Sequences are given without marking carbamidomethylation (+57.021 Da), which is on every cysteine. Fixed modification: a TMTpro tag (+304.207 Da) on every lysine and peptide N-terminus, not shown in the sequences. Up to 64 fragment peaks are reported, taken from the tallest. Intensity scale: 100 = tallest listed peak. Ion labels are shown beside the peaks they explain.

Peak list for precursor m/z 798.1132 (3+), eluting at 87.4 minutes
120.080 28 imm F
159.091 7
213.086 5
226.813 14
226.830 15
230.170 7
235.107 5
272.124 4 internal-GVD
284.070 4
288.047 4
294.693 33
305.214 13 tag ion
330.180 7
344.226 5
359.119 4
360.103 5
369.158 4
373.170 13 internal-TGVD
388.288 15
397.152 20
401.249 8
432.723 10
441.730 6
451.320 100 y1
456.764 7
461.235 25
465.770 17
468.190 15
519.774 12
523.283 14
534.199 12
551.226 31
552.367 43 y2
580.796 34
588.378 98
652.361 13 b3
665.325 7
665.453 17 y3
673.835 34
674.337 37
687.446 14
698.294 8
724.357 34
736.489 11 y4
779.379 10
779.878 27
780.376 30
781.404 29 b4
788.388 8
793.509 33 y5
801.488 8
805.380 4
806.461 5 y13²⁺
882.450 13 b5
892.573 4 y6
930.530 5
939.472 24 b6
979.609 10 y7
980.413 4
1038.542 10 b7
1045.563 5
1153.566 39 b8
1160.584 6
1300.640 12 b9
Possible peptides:
1. EFAETGVDFISVGALTK, 99%
Theoretical neutral mass: 2391.3183 Da
Precursor error: -0.2 ppm
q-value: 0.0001

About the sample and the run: Proteins were cut into peptides with trypsin. Data were collected on Orbitrap Fusion Lumos.